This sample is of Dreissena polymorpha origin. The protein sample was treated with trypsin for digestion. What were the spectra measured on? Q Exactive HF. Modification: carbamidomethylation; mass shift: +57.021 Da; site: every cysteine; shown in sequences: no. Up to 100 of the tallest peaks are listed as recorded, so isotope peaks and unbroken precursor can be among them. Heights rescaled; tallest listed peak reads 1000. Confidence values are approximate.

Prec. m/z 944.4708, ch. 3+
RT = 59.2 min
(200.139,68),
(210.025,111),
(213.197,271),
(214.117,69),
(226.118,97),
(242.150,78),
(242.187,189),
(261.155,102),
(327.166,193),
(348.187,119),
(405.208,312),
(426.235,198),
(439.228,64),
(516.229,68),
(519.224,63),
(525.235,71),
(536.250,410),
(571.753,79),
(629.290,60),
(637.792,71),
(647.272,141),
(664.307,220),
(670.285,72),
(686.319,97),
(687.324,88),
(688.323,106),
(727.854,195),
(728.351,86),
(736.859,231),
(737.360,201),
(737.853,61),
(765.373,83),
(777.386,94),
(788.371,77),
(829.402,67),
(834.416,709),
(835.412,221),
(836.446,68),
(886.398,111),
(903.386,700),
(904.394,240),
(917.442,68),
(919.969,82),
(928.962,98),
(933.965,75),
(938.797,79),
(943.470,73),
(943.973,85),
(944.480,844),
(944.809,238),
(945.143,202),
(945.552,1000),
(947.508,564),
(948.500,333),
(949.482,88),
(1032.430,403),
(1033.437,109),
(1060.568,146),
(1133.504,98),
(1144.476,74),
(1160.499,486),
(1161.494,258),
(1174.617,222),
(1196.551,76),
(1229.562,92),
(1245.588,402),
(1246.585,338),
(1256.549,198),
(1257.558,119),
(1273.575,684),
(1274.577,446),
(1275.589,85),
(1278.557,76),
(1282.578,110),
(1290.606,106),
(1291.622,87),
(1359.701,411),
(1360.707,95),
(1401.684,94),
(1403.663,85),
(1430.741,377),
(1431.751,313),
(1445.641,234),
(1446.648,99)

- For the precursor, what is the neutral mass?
  2830.391 Da, found by subtracting 1.00728 from the m/z and multiplying the difference by 3.

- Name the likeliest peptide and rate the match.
  1. QSREWTDEQLKAGQNIIGLQMGSNK (near certain, 99%)

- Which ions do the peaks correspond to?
  261.155: y2
348.187: y3
405.208: y4
536.250: y5
664.307: y6
777.386: y7
834.416: y8
947.508: y9
1060.568: y10
1174.617: y11
1359.701: y13
1430.741: y14
788.371: b6
903.386: b7
1032.430: b8
1160.499: b9
1273.575: b10
1401.684: b11
736.859: b12^2
765.373: b13^2
829.402: b14^2
519.224: y5-NH3
647.272: y6-NH3
670.285: b5-NH3
571.753: b9-H2O^2
1256.549: b10-NH3
727.854: b12-H2O^2
933.965: b16-H2O^2
1245.588: a10
938.797: prec-NH3^3
944.480: prec^3
200.139: KA internal
242.150: QL internal
242.187: LK internal
728.351: b12-H2O^2 iso1
737.360: b12^2 iso1
904.394: b7 iso1
944.809: prec^3 iso1
945.143: prec^3 iso2
1033.437: b8 iso1
1161.494: b9 iso1
1246.585: a10 iso1
1257.558: b10-NH3 iso1
1274.577: b10 iso1
1275.589: b10 iso2
1360.707: y13 iso1
1431.751: y14 iso1